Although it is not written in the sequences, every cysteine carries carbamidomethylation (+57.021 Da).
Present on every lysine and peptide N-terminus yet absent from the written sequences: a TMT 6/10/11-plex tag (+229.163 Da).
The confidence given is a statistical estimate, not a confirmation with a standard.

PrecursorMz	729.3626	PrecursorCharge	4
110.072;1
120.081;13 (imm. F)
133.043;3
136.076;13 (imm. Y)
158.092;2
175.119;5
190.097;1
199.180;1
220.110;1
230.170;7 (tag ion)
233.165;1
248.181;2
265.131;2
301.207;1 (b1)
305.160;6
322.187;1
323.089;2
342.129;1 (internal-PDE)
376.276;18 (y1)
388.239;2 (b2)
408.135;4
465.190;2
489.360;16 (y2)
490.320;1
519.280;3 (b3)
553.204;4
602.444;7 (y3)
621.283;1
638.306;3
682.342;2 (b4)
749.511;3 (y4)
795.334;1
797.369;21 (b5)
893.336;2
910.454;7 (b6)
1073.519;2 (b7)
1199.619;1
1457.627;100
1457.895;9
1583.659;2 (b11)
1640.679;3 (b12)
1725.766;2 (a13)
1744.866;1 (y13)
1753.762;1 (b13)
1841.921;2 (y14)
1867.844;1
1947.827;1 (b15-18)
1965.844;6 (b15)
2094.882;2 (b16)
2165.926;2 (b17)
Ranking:
  ASMYDIYPPYDGIPDEAFLIK and a calcium ion in place of two protons (+37.947 Da), position not fixed by the fragments (confidence 0.90)
Neutral mass: 2913.421 Da

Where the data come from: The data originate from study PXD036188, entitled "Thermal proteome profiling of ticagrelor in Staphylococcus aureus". Origin (species): Staphylococcus aureus. Recorded for this sample: tmt mix: ticagrelor doses and temperatures (2D thermal proteome profiling). Protease: trypsin. The data come from Q Exactive.